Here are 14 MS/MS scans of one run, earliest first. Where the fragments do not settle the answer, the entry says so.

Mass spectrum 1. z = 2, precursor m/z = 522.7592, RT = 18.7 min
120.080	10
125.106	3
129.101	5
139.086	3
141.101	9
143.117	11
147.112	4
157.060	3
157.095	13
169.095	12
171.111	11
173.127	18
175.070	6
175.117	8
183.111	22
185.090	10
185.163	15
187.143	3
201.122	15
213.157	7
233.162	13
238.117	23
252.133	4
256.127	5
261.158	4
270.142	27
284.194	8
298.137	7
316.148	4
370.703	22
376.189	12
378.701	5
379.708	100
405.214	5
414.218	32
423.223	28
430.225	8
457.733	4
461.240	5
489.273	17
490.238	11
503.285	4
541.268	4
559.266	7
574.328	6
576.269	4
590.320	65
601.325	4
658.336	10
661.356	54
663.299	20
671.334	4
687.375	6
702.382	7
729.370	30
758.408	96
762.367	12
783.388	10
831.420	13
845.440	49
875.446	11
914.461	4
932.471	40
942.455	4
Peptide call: DSIAVEGPEK, 90%
Matched intensity: 8%
Bonds covered: 5 of 9
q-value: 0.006
Peak annotations: y7 at 729.370, y6 at 658.336, y4 at 430.225, b3-H2O at 298.137, y5 at 559.266, a2 at 175.070, y1-H2O at 129.101, b3 at 316.148, y1 at 147.112

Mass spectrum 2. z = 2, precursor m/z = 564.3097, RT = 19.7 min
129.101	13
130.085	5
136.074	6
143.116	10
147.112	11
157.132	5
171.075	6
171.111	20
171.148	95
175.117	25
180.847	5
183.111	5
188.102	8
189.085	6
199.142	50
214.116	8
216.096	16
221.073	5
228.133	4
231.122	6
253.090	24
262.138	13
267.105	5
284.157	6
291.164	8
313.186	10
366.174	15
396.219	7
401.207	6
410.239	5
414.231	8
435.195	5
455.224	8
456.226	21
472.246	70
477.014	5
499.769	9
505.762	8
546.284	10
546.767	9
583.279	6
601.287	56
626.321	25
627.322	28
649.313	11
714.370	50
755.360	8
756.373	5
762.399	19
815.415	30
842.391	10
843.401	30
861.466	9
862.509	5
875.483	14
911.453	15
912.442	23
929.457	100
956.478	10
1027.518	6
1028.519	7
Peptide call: VVNTLEPAER, 90%
Matched intensity: 58%
Bonds covered: 7 of 9
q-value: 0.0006
Peak annotations: y8 at 929.457, a2 at 171.148, y4 at 472.246, y5 at 601.287, y6 at 714.370, b2 at 199.142, y7 at 815.415, y1 at 175.117, y8-H2O++ at 456.226, internal-NT at 216.096, y8-H2O at 911.453, b3 at 313.186, b4 at 414.231, internal-NT-CO at 188.102, y9-H2O++ at 505.762, internal-VN at 214.116, y4-NH3 at 455.224, b4-H2O at 396.219, y9 at 1028.519, y5-H2O at 583.279

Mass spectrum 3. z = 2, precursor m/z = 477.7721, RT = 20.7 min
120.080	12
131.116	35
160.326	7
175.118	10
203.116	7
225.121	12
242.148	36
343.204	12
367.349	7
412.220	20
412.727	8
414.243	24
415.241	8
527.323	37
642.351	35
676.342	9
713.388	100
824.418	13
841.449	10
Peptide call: LQADLAPAR, 99%
Matched intensity: 77%
Bonds covered: 7 of 8
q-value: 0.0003
Peak annotations: y7 at 713.388, y5 at 527.323, b2 at 242.148, y6 at 642.351, y4 at 414.243, y8-H2O++ at 412.220, y8-NH3 at 824.418, y3 at 343.204, b2-NH3 at 225.121, y8 at 841.449, y1 at 175.118

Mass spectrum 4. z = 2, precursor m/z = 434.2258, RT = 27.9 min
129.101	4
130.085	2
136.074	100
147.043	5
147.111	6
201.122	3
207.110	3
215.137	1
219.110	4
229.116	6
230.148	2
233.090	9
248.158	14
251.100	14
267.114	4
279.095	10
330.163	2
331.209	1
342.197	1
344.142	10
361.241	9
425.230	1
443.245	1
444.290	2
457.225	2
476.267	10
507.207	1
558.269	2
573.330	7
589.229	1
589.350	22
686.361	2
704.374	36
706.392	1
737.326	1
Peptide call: YDIDLTK, 99%
Matched intensity: 86%
Bonds covered: 6 of 6
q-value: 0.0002
Peak annotations: immonium Y at 136.074, y6 at 704.374, y5 at 589.350, y2 at 248.158, a2 at 251.100, y4 at 476.267, internal-DID at 344.142, b2 at 279.095, y3 at 361.241, y1 at 147.111, internal-DI at 229.116, y1-H2O at 129.101, internal-DI-CO at 201.122, y1-NH3 at 130.085, internal-DLT at 330.163, y6-H2O at 686.361, internal-DIDL at 457.225, y2-H2O at 230.148, internal-IDL at 342.197, internal-IDLT at 443.245, b4 at 507.207, internal-LT at 215.137

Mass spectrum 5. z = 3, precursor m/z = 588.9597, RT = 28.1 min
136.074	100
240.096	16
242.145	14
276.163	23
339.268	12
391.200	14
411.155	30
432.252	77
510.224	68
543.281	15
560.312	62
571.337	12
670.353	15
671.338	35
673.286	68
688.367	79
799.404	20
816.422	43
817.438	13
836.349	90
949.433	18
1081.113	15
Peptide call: DSHAVYYLQQQGVTR, 99%
Matched intensity: 90%
Bonds covered: 9 of 14
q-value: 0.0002
Peak annotations: immonium Y at 136.074, b7 at 836.349, y6 at 688.367, y4 at 432.252, b6 at 673.286, b5 at 510.224, y5 at 560.312, y7 at 816.422, y6-NH3 at 671.338, b4 at 411.155, y2 at 276.163, y7-NH3 at 799.404, b8 at 949.433, y5-NH3 at 543.281, y6-H2O at 670.353, internal-LQ at 242.145

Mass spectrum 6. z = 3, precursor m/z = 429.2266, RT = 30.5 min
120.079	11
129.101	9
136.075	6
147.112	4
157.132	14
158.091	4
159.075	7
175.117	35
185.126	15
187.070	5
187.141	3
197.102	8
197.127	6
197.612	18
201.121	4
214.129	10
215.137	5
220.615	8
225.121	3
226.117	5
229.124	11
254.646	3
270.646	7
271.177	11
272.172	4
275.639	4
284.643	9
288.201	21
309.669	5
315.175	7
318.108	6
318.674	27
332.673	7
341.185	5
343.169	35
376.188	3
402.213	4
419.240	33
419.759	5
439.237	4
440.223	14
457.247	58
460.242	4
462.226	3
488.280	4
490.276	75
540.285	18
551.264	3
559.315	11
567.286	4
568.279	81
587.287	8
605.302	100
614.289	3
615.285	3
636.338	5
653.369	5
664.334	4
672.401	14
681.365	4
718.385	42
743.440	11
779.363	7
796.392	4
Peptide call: GREPQLDAMLR, 99%
Matched intensity: 67%
Bonds covered: 9 of 10
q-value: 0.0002
Peak annotations: y5 at 605.302, b5 at 568.279, y4 at 490.276, y6 at 718.385, y1 at 175.117, b3 at 343.169, y3 at 419.240, y2 at 288.201, a5 at 540.285, b4 at 440.223, y2-NH3 at 271.177, b2 at 214.129, b5++ at 284.643, b2-NH3 at 197.102, b4++ at 220.615, y5-H2O at 587.287, b6-NH3++ at 332.673, internal-DA-CO at 159.075, b7-NH3 at 779.363, a3 at 315.175, internal-DAM at 318.108, internal-DA at 187.070, a6 at 653.369, b6++ at 341.185, internal-PQ at 226.117, y3-NH3 at 402.213, b7 at 796.392, y1-NH3 at 158.091, b6-NH3 at 664.334, b6 at 681.365, b5-H2O++ at 275.639

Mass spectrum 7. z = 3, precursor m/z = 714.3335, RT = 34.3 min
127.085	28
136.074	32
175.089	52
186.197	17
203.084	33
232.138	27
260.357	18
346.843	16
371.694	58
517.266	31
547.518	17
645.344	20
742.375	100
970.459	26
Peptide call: AMVYSGHQFGGYTPQLGDGR, 60%
Peak annotations: y7 at 742.375, y7++ at 371.694, a2 at 175.089, b2 at 203.084, immonium Y at 136.074, y5 at 517.266, y2 at 232.138

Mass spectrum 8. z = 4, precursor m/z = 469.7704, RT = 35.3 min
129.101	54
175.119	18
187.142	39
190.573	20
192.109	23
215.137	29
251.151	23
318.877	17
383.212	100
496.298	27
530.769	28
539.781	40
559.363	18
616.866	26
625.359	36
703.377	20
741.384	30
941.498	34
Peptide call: KQTLLTLHSLNMLHAR, 99%
Matched intensity: 81%
Bonds covered: 8 of 15
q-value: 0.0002
Peak annotations: y3 at 383.212, y9++ at 539.781, internal-TL-CO at 187.142, b11++ at 625.359, y8 at 941.498, y6 at 741.384, internal-TL at 215.137, y9-H2O++ at 530.769, y4 at 496.298, b11-NH3++ at 616.866, y3++ at 192.109, internal-LH at 251.151, y12++ at 703.377, y1 at 175.119

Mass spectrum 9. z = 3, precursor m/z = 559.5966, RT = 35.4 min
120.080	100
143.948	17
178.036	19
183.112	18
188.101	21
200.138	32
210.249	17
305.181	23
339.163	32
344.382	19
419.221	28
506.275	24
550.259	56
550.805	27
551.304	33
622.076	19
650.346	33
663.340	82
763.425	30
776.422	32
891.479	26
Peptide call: NTYGTGC[+57.0215]FLLMNTGK, 90%
Matched intensity: 50%
Bonds covered: 5 of 14
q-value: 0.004
Peak annotations: immonium F at 120.080, y6 at 663.340, y5 at 550.259, y7 at 776.422, y4 at 419.221, y3 at 305.181, a2 at 188.101

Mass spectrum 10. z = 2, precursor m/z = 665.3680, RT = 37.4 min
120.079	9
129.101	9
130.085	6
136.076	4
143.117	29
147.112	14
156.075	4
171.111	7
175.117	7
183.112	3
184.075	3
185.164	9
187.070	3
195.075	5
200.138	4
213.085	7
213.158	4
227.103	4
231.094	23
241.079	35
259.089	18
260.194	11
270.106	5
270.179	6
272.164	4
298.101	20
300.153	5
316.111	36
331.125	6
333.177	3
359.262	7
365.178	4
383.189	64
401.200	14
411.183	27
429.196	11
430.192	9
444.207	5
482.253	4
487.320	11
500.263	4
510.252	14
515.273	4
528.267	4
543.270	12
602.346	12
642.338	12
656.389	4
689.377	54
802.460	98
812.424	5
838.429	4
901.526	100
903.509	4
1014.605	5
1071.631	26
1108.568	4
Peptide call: EEGIVLSDQVLK, 99%
Matched intensity: 76%
Bonds covered: 10 of 11
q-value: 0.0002
Peak annotations: y8 at 901.526, y7 at 802.460, y6 at 689.377, b3 at 316.111, b2-H2O at 241.079, internal-GI-CO at 143.117, b4-H2O at 411.183, y10 at 1071.631, a2 at 231.094, b3-H2O at 298.101, b2 at 259.089, y1 at 147.112, a4 at 401.200, b5-H2O at 510.252, y5 at 602.346, y4 at 487.320, b4 at 429.196, y2 at 260.194, internal-SDQV at 430.192, y1-H2O at 129.101, internal-IV-CO at 185.164, y3 at 359.262, internal-GI at 171.111, internal-GIV at 270.179, y1-NH3 at 130.085, internal-EGI at 300.153, internal-LSDQ at 444.207, y9 at 1014.605, b5 at 528.267, internal-IV at 213.158, internal-EG at 187.070

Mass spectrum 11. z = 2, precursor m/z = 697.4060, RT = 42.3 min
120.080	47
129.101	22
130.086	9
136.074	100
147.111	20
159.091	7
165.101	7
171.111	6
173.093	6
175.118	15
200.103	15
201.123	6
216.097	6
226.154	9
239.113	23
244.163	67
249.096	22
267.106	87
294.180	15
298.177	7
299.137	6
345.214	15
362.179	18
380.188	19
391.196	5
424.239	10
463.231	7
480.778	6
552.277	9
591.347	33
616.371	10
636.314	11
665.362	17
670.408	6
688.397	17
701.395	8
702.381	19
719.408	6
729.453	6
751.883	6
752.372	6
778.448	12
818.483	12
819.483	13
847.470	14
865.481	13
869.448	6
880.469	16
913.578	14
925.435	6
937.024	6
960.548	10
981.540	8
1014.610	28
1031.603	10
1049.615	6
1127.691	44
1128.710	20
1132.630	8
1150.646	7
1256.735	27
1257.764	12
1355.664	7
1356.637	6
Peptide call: HEITALLSLATPK, 99%
Matched intensity: 58%
Bonds covered: 11 of 12
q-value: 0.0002
Peak annotations: b2 at 267.106, y2 at 244.163, y11 at 1127.691, y10 at 1014.610, y12 at 1256.735, a2 at 239.113, y1-H2O at 129.101, b2-H2O at 249.096, y1 at 147.111, b3 at 380.188, b3-H2O at 362.179, p-H2O++ at 688.397, b6 at 665.362, y3 at 345.214, y9 at 913.578, b8-H2O at 847.470, b8 at 865.481, b7 at 778.448, b8-H2O++ at 424.239, y6 at 616.371, b9-H2O at 960.548, b10-H2O at 1031.603, b5 at 552.277, y2-H2O at 226.154, y1-NH3 at 130.086, b11-H2O at 1132.630, b4-H2O at 463.231, b11 at 1150.646, internal-LS at 201.123, b10 at 1049.615, b9-H2O++ at 480.778, y7 at 729.453, internal-TA at 173.093

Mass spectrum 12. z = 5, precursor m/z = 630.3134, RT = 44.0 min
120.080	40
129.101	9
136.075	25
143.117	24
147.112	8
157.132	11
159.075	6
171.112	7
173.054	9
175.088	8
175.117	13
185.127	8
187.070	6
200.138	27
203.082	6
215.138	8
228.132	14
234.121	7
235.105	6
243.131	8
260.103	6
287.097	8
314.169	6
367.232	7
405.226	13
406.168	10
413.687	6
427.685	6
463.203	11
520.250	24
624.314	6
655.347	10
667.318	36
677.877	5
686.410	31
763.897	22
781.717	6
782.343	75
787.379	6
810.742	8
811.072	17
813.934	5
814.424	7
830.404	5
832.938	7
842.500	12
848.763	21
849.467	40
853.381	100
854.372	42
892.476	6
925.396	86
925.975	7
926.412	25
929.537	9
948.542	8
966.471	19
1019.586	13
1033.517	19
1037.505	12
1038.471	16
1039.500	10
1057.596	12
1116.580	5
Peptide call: GDNFGLNAQYHFGTVGDALRPYVSGGVAHK, 90%
Matched intensity: 18%
Bonds covered: 9 of 29
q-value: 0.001
Peak annotations: immonium F at 120.080, immonium Y at 136.075, y15++ at 763.897, y24+++ at 848.763, y23+++ 13C at 811.072, y7 at 655.347, y1-H2O at 129.101, b2 at 173.054, b3 at 287.097, y1 at 147.112, y23+++ at 810.742, y18++ at 892.476, y13++ at 677.877

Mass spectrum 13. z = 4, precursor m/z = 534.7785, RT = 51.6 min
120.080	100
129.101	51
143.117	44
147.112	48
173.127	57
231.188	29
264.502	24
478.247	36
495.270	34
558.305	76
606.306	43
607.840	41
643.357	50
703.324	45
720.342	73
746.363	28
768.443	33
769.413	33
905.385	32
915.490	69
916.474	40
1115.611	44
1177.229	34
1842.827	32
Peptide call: KAMFQNMAVSLFEHELIK, 90%
Matched intensity: 65%
Bonds covered: 8 of 17
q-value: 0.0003
Peak annotations: immonium F at 120.080, y9++ at 558.305, b6 at 720.342, y7 at 915.490, y1-H2O at 129.101, y11++ at 643.357, y1 at 147.112, b6-NH3 at 703.324, y9 at 1115.611, b5 at 606.306, y10++ at 607.840, b4 at 478.247, b8-NH3 at 905.385

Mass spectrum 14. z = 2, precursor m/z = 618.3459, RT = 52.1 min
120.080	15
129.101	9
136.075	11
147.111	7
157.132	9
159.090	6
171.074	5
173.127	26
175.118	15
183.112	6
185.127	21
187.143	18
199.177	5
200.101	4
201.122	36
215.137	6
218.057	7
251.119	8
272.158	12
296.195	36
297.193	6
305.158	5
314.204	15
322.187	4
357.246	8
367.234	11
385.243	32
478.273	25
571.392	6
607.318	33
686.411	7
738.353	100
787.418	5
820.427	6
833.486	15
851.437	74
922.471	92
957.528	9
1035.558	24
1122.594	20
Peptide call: LSIAIMEGVFR, 99%
Matched intensity: 82%
Bonds covered: 9 of 10
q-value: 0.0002
Peak annotations: y6 at 738.353, y8 at 922.471, y7 at 851.437, b2 at 201.122, b3-H2O at 296.195, y5 at 607.318, b4 at 385.243, a2 at 173.127, y4 at 478.273, y9 at 1035.558, internal-IA at 185.127, y10 at 1122.594, y1 at 175.118, b3 at 314.204, immonium F at 120.080, internal-SIA at 272.158, b4-H2O at 367.234, internal-IA-CO at 157.132, a4 at 357.246, b2-H2O at 183.112, y2-NH3 at 305.158, y2 at 322.187

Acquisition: The protein sample was treated with trypsin for digestion. The instrument in this experiment was Orbitrap Exploris 480; ions were fragmented by HCD.